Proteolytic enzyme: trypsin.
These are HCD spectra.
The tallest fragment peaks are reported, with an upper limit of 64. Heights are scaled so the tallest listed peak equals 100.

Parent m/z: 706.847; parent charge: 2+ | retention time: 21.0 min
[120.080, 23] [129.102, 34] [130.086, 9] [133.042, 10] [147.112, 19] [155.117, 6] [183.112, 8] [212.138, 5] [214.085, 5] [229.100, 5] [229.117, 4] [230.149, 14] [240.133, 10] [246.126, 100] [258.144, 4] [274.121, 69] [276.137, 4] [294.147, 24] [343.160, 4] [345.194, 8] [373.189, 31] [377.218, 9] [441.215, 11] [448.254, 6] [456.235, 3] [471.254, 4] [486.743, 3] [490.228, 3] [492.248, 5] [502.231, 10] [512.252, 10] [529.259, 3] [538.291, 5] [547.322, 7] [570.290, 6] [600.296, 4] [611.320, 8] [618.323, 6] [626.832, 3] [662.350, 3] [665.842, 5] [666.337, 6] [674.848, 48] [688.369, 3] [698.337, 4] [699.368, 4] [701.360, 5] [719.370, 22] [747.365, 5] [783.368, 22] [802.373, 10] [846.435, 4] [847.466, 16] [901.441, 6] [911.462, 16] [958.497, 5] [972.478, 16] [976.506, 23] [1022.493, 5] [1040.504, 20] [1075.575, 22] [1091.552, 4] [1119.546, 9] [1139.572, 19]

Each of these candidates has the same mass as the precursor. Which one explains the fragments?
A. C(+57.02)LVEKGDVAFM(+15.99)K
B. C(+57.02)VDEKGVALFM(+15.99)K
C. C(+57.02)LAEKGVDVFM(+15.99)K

C(+57.02)LVEKGDVAFM(+15.99)K, listed as A. Matching the b and y ions to the spectrum gives 20 for A, 7 for B and 10 for C.

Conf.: very strong
Marked peaks:
147.11,y1
294.15,y2
441.22,y3
512.25,y4
611.32,y5
783.37,y7
911.46,y8
456.24,y8 2+
1040.50,y9
1139.57,y10
570.29,y10 2+
626.83,y11 2+
274.12,b2
373.19,b3
502.23,b4
802.37,b7
901.44,b8
972.48,b9
486.74,b9 2+
1119.55,b10
129.10,y1-H2O
130.09,y1-NH3
230.15,y2-CH4SO
276.14,y2-H2O
377.22,y3-CH4SO
448.25,y4-CH4SO
547.32,y5-CH4SO
662.35,y6-CH4SO
719.37,y7-CH4SO
847.47,y8-CH4SO
976.51,y9-CH4SO
1022.49,y9-H2O
1075.58,y10-CH4SO
538.29,y10-CH4SO 2+
618.32,y11-NH3 2+
133.04,a1
246.13,a2
345.19,a3
1091.55,a10
674.85,parent-CH4SO 2+
698.34,parent-NH3 2+
229.12,internal VE
240.13,internal EK-H2O
258.14,internal EK
343.16,internal GDVA
120.08,immonium F